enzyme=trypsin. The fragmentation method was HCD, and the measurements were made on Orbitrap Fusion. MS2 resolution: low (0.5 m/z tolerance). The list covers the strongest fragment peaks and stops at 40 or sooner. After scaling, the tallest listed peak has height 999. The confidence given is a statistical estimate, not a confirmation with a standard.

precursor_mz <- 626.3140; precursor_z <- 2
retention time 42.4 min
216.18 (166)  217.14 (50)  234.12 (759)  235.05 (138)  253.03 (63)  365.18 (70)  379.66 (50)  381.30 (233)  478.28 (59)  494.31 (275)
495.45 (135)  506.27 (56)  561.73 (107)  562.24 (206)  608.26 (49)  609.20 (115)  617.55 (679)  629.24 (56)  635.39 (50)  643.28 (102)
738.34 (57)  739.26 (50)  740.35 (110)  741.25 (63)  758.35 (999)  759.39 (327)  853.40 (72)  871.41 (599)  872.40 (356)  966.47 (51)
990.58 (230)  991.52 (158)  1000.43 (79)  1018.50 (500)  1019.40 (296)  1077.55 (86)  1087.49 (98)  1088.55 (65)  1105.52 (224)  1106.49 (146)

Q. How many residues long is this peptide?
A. A total of 10 residues.

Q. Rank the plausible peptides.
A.
- EREVEDLFSK (0.99)

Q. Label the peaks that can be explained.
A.
mz,ion
216.18,y2-H2O
234.12,y2
379.66,b6(2+)
381.30,y3
494.31,y4
562.24,y9(2+)
609.20,y5
617.55,p-H2O(2+)
643.28,b5
738.34,y6
740.35,b6-H2O
758.35,b6
759.39,b6 13C
853.40,b7-H2O
871.41,b7
872.40,b7 13C
966.47,y8
1000.43,b8-H2O
1018.50,b8
1019.40,b8 13C
1077.55,a9
1087.49,b9-H2O
1105.52,b9
1106.49,b9 13C

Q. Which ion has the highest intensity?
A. The signal at m/z 758.35 corresponds to b6, namely the first 6 residues (EREVED), charge 1+.